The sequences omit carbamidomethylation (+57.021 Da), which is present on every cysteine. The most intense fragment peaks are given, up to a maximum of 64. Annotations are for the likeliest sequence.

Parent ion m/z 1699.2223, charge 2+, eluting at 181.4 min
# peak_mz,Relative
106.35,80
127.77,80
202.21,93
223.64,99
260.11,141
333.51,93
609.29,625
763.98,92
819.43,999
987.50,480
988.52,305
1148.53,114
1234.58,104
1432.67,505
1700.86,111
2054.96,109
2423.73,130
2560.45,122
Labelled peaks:
b2: 260.11
y5: 609.29
y7: 819.43
y9: 987.50
y11: 1234.58
y13: 1432.67
Peptide matches:
#1 VCELDENNTPMCVCQDPTSCPAPIGEFEK	tentative, 60%
#2 other	tentative, 40%
Neutral mass: 3396.430 Da

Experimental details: The sample was sourced from Homo sapiens. Experimental condition: material: cell line; strain: IOSE397. The proteins were cleaved with trypsin. Peptides were fragmented with HCD.